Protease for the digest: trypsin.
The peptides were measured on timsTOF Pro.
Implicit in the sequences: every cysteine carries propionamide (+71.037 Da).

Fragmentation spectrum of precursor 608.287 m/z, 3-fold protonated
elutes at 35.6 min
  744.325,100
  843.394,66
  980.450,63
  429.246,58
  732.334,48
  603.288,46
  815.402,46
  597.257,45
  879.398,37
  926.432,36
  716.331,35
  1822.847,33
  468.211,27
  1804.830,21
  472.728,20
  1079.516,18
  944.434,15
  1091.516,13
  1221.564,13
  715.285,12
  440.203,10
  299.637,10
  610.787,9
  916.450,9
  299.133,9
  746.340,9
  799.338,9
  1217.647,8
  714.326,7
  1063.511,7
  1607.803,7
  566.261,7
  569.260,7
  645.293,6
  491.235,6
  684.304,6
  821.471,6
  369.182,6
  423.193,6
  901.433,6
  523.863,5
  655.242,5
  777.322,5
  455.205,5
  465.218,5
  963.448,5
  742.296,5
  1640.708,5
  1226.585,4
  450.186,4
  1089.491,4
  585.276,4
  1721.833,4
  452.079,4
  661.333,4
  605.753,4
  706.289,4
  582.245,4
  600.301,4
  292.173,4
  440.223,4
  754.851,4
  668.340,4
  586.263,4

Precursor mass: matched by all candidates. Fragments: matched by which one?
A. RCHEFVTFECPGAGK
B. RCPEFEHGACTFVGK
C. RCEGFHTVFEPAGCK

It's A: RCHEFVTFECPGAGK.

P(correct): 99%
Ion assignments:
mz,ion
429.25,y5
603.29,y6
732.33,y7
879.40,y8
440.20,y8(2+)
980.45,y9
1079.52,y10
1226.59,y11
468.21,b3
597.26,b4
299.13,b4(2+)
744.33,b5
843.39,b6
944.43,b7
472.73,b7(2+)
1091.52,b8
610.79,b9(2+)
746.34,b11(2+)
586.26,y6-NH3
714.33,y7-H2O
926.43,b7-H2O
440.22,a3
569.26,a4
716.33,a5
815.40,a6
916.45,a7
1063.51,a8
1822.85,precursor